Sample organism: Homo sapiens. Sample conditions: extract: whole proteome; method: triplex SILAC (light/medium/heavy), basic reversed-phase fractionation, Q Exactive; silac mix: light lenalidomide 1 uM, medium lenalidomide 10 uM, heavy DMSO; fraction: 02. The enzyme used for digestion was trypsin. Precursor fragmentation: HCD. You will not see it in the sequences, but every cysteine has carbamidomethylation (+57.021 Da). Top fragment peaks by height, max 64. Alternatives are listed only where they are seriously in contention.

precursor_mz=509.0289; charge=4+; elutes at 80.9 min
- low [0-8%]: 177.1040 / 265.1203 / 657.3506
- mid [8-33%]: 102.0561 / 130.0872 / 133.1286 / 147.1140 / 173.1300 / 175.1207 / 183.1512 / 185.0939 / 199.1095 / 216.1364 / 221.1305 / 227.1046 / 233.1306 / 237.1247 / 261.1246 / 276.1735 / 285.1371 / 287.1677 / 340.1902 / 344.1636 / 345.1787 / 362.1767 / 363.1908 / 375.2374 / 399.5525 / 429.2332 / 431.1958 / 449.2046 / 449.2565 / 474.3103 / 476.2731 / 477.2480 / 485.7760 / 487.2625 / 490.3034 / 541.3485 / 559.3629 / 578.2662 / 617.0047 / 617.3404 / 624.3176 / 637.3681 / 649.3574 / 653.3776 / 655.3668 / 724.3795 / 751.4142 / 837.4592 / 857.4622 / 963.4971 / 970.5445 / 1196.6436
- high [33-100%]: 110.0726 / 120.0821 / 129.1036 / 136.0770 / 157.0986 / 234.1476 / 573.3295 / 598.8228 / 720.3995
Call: SPYTFKIPEIHFPLESK
Confidence: 0.99
Calculated monoisotopic mass: 2032.0670 Da | Precursor mass error: +9.6 ppm | Cleavages seen: 13 of 16 | From protein: DENN domain-containing protein 3 (DENND3, A2RUS2) | Protein positions: 512-528 | Taxon: Homo sapiens | Order not fixed by the main ion series: Y3-T4, F5-K6, P8-E9
Marked peaks: Imm-E 102.0561; Imm-H 110.0726; Imm-F 120.0821; y1-H2O 129.1036; y1-NH3 130.0872; Imm-Y 136.0770; y1 147.1140; a2 157.0986; b2 185.0939; int. PE-CO 199.1095; y2-H2O 216.1364; int. PE 227.1046; int. PY-CO 233.1306; y2 234.1476; int. YT-CO 237.1247; int. PY 261.1246; int. YT 265.1203; int. FK 276.1735; int. HF 285.1371; y5++ 287.1677; int. IPE 340.1902; int. PYT-H2O 344.1636; y3-H2O 345.1787; int. PYT 362.1767; y3 363.1908; y10+++ 399.5525; y7++ 429.2332; b4-H2O 431.1958; b4 449.2046; y4 476.2731; int. PEIH 477.2480; y8++ 485.7760; int. FPLE 487.2625; int. TFKI 490.3034; y5 573.3295; b5-H2O 578.2662; y10++ 598.8228; y15+++ 617.0047; y15+++ iso1 617.3404; int. PEIHF 624.3176; y16+++ 649.3574; y11++ 655.3668; b11++ 657.3506; y6 720.3995; b6 724.3795; b7 837.4592; y7 857.4622; y8 970.5445; y10 1196.6436